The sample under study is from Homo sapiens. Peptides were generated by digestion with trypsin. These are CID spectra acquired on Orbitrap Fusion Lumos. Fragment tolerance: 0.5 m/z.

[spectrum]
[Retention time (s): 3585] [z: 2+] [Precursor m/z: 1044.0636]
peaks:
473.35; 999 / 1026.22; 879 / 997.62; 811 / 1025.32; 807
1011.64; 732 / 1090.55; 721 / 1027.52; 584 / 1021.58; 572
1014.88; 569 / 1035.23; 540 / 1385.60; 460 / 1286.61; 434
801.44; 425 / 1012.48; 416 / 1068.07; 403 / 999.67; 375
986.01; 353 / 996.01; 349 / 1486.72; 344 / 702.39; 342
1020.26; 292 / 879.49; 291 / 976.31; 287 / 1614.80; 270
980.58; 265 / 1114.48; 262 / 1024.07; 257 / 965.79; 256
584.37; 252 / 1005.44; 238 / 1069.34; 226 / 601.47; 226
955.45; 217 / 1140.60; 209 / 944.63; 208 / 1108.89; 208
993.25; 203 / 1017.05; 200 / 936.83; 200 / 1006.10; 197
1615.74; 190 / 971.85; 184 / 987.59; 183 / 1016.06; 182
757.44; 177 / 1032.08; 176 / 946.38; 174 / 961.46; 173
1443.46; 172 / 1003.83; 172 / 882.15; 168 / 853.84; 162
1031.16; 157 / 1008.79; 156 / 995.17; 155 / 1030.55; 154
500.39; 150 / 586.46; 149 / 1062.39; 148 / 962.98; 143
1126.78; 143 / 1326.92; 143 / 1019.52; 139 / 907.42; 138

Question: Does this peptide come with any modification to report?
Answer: Yes. Reportable: a TMT 6/10/11-plex tag on the N-terminus, carbamidomethylation on C6 and a TMT 6/10/11-plex tag on K14.

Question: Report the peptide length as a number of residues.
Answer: The peptide has 14 residues.

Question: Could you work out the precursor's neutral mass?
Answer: The expression (m/z − 1.00728) × 2 evaluates to 2086.113 Da.

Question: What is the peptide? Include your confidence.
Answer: [TMT6plex]-ELNNTC[Carbamidomethyl]EPVVTQPK[TMT6plex] [near certain]

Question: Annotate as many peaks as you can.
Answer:
473.35: y2
584.37: y3-NH3
586.46: b3
601.47: y3
702.39: y4
801.44: b5 or y5
961.46: b6
980.58: y7-NH3
997.62: y7
1035.23: precursor-H2O^2
1090.55: b7
1126.78: y8
1286.61: y9 or b9
1385.60: b10
1486.72: b11
1614.80: b12